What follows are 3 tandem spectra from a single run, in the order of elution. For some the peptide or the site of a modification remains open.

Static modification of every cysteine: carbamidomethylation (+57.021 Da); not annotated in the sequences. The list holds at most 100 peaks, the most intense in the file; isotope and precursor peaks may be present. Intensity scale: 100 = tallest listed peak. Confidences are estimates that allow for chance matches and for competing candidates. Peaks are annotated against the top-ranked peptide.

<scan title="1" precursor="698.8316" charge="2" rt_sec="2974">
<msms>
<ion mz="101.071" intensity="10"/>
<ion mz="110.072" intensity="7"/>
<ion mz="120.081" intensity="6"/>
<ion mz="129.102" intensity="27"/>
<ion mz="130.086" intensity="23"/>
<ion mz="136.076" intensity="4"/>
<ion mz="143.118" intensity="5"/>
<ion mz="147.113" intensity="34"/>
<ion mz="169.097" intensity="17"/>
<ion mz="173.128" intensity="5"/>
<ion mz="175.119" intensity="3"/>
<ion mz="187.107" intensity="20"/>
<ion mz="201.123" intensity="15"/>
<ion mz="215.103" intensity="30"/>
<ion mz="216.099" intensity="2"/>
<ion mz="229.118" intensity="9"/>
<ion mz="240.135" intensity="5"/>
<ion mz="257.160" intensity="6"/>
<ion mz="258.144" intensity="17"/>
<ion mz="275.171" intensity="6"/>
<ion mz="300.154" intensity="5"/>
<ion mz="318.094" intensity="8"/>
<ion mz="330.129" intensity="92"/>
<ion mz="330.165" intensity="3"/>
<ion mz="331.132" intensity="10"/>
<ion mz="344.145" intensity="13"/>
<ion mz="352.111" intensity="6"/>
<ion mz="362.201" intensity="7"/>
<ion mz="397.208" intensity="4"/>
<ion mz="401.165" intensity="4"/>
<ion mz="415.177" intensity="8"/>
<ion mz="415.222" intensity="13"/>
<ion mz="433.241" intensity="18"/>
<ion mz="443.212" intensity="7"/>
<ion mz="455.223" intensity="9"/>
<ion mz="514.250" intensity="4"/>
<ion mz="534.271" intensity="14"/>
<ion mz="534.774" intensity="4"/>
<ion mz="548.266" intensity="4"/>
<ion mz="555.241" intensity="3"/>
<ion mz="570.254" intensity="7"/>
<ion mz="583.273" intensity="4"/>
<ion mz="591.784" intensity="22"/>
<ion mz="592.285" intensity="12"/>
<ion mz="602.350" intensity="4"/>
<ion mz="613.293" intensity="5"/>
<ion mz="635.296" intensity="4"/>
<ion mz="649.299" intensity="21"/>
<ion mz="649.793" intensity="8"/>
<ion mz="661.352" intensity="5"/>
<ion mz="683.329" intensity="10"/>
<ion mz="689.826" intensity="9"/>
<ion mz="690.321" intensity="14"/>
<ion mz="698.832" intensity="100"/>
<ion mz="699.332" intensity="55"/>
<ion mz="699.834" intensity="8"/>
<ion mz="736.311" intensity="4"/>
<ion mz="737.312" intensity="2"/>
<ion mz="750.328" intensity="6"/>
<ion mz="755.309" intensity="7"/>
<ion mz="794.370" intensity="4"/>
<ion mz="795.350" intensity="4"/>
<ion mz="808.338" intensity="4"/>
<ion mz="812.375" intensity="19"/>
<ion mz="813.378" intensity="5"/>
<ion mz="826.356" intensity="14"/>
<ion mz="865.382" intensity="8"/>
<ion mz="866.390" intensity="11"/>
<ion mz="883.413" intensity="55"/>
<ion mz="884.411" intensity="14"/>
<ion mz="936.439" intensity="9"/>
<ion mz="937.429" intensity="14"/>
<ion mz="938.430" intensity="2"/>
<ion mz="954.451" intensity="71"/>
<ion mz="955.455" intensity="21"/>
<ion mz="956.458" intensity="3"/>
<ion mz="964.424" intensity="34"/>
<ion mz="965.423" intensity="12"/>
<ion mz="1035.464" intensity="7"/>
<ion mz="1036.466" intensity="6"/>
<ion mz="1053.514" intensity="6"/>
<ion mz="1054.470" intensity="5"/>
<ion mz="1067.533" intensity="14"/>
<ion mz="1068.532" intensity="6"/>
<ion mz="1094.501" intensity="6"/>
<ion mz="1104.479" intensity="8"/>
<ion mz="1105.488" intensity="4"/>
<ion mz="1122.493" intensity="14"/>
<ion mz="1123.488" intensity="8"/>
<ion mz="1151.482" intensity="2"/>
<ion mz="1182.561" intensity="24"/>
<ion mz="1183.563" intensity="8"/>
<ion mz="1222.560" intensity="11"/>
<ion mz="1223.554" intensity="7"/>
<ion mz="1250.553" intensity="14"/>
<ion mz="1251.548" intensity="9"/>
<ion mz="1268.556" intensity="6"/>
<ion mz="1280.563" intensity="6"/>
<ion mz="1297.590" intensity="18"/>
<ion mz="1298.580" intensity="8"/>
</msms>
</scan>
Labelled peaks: 147.113 -> y(1); 275.171 -> y(2); 362.201 -> y(3); 433.241 -> y(4); 548.266 -> y(5); 661.352 -> y(6); 812.375 -> y(7); 883.413 -> y(8); 954.451 -> y(9); 1067.533 -> y(10); 534.271 -> y(10)++; 1182.561 -> y(11); 591.784 -> y(11)++; 1297.590 -> y(12); 649.299 -> y(12)++; 215.103 -> b(2); 330.129 -> b(3); 443.212 -> b(4); 514.250 -> b(5); 736.311 -> b(7); 964.424 -> b(9); 1035.464 -> b(10); 1122.493 -> b(11); 1250.553 -> b(12); 129.102 -> y(1)-H2O; 130.086 -> y(1)-NH3; 257.160 -> y(2)-H2O; 258.144 -> y(2)-NH3; 794.370 -> y(7)-H2O; 795.350 -> y(7)-NH3; 866.390 -> y(8)-NH3; 936.439 -> y(9)-H2O; 937.429 -> y(9)-NH3; 583.273 -> y(11)-NH3++; 1280.563 -> y(12)-NH3; 1104.479 -> b(11)-H2O; 187.107 -> a(2); 415.222 -> a(4); 1094.501 -> a(11); 1222.560 -> a(12); 689.826 -> parent-H2O++; 690.321 -> parent-NH3++; 698.832 -> parent++; 201.123 -> internal DL-CO; 216.099 -> internal SQ; 229.118 -> internal DL; 300.154 -> internal DLA; 344.145 -> internal DDL; 101.071 -> imm Q; 331.132 -> b(3) 13C; 534.774 -> y(10)++ 13C; 592.285 -> y(11)++ 13C; 699.332 -> parent++ 13C; 699.834 -> parent++ 13C2; 737.312 -> b(7) 13C; 813.378 -> y(7) 13C; 884.411 -> y(8) 13C; 938.430 -> y(9)-NH3 13C; 955.455 -> y(9) 13C; 956.458 -> y(9) 13C2; 965.423 -> b(9) 13C; 1036.466 -> b(10) 13C; 1068.532 -> y(10) 13C; 1105.488 -> b(11)-H2O 13C; 1123.488 -> b(11) 13C; 1183.563 -> y(11) 13C; 1223.554 -> a(12) 13C; 1251.548 -> b(12) 13C
Hits: {"VDDLAAELDASQK + a sodium ion in place of a proton (+21.982 Da) (site open)": "90%"}

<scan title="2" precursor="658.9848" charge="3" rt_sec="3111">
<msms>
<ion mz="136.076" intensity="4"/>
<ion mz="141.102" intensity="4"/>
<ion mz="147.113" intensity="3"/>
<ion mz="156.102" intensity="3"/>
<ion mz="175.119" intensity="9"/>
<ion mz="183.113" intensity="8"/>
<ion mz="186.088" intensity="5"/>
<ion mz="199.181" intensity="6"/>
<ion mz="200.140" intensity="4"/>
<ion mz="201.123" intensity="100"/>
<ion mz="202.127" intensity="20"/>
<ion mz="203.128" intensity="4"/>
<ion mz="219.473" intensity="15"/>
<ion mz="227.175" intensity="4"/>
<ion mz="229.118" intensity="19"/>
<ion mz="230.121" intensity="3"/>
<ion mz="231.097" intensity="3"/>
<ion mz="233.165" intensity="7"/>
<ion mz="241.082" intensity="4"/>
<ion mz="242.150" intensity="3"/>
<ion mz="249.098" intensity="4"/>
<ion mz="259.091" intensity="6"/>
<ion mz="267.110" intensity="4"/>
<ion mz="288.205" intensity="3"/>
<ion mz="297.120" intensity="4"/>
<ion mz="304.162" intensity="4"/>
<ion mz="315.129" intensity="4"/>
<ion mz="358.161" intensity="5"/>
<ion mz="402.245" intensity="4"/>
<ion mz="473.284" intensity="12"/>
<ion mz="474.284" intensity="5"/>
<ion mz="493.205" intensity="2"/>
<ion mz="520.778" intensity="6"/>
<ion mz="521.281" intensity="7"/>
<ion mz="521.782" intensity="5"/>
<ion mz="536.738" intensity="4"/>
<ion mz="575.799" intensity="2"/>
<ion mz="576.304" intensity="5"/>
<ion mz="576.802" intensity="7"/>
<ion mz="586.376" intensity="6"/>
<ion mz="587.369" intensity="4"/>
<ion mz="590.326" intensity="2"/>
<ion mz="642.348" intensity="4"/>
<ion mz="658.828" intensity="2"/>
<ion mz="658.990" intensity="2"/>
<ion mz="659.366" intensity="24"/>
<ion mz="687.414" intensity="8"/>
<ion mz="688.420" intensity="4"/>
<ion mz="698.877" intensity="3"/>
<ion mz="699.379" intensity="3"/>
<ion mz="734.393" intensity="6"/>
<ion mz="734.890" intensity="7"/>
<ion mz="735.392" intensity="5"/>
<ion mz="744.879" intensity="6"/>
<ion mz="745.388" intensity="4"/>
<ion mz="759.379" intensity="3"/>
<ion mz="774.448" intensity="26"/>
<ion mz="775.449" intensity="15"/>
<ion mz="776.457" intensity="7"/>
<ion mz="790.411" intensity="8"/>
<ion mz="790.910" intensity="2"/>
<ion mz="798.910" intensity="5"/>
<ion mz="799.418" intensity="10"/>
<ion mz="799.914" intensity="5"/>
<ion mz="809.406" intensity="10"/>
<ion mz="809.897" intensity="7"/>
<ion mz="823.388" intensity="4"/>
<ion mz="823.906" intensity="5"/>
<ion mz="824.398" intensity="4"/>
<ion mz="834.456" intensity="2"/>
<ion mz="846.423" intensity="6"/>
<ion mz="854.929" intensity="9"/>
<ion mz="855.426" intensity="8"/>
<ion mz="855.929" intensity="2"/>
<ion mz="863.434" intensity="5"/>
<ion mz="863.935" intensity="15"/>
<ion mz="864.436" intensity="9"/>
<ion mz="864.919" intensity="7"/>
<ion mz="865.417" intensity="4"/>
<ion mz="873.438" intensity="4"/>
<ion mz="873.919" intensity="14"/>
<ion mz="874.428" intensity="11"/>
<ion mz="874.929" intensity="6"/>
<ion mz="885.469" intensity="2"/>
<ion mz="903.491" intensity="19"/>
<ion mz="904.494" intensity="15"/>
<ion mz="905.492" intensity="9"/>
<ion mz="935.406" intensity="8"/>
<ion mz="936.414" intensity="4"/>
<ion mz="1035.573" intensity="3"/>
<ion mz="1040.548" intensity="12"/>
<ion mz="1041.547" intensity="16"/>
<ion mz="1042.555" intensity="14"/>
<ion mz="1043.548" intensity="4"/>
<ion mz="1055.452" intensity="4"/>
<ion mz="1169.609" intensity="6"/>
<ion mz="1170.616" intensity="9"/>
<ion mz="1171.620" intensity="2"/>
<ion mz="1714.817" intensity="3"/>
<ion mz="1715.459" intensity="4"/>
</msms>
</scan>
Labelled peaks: no ion series assigned
Hits: none found

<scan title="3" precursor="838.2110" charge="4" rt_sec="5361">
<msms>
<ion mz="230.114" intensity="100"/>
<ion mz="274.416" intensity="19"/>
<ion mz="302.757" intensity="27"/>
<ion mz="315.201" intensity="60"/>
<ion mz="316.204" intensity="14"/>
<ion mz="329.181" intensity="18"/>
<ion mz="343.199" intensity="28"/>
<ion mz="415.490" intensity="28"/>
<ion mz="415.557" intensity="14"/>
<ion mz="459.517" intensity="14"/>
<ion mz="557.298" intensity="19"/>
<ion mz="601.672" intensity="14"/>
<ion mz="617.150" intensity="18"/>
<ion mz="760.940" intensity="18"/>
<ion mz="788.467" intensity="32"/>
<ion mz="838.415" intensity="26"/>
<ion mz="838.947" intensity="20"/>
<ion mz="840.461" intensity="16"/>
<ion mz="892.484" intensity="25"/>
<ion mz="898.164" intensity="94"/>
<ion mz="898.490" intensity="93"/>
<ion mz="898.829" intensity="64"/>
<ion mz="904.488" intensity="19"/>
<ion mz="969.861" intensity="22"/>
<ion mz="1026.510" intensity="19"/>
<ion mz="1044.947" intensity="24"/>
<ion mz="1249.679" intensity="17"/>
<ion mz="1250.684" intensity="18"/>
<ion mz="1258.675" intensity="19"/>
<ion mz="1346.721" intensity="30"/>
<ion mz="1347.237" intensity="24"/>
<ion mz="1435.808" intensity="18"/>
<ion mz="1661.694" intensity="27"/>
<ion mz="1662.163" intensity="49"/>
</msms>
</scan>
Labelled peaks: 788.467 -> y(8); 1258.675 -> y(13); 1346.721 -> y(27)++; 898.164 -> y(27)+++; 230.114 -> b(3); 343.199 -> b(4); 557.298 -> b(6); 315.201 -> a(4); 329.181 -> internal INT; 316.204 -> a(4) 13C
Hits: {"TGAIVDVPVGDELLGRVVDALGNAIDGKGAINTK as its M+2 isotope": "60%", "something else": "40%"}

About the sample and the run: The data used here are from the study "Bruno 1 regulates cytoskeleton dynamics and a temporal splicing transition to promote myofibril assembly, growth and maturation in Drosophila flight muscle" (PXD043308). Sample organism: Drosophila melanogaster. Sample details: material: flight muscle. Peptides were generated by digestion with trypsin. These are HCD spectra acquired on Q Exactive HF.